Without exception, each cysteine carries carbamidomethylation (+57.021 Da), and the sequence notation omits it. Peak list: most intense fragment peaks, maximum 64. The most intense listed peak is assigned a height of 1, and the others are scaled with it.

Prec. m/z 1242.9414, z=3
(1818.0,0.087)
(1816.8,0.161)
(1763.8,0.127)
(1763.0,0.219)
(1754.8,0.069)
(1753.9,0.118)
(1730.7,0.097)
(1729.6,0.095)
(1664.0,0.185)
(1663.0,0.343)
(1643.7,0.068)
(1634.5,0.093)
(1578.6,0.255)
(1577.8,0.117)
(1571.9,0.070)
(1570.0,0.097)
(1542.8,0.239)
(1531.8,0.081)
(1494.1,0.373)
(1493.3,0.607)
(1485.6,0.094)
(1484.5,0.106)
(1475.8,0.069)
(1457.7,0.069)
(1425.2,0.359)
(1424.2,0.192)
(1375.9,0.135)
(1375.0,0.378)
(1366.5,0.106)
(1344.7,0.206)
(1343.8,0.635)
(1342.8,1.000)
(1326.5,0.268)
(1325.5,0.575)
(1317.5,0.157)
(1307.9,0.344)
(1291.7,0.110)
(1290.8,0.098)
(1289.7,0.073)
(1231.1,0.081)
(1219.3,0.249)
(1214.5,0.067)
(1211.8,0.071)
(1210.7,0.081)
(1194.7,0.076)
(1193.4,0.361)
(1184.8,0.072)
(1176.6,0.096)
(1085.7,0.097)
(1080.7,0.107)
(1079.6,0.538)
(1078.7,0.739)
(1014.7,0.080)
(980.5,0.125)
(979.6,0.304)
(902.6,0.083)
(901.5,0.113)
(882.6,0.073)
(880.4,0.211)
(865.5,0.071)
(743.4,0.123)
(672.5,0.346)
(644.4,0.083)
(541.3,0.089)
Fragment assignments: y(5) (541.3), y(8) (901.5), y(9) (1014.7), y(10) (1085.7), y(12) (1342.8), y(13) (1457.7), y(14) (1571.9), y(16)^2+ (865.5), y(17) (1816.8), y(22)^2+ (1219.3), y(24)^2+ (1325.5), y(25)^2+ (1375.0), y(26)^2+ (1424.2), y(29)^2+ (1577.8), y(30)^2+ (1634.5), b(6) (644.4), b(7) (743.4), b(8) (880.4), b(9) (979.6), b(12) (1290.8), b(14) (1531.8), b(16)^2+ (882.6), b(22)^2+ (1193.4), b(10) or b(20)^2+ (1078.7), y(8) M+1 (902.6), b(9) M+1 (980.5), y(12) M+1 (1343.8), y(17) M+1 (1818.0)
Sequence: PAQYIAVHVVPDQLMTFSGTNDPCALCSLHSIGK - very high
Mods: only the fixed ones | Calculated mass: 3725.8004 Da | Intensity explained: 50% | From protein: Macrophage migration inhibitory factor (Mif, P34884) | Protein's organism: Mus musculus | Stretches of unproven order: P1-Y4, P11-D12, Q13-L14, M15-T16, G19-T20, P23-C24, C27-L29, H30-K34

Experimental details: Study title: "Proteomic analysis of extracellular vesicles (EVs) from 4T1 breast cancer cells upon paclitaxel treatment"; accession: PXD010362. The sample is from Mus musculus. Conditions of this sample: strain: 4T1; material: extracellular vesicles; treatment: vehicle (cremophor); time: 72 h; medium: EV-depleted medium with 5% FBS. Acquisition was done on LTQ Orbitrap Elite. Expect fragment mass errors of up to 0.5 m/z.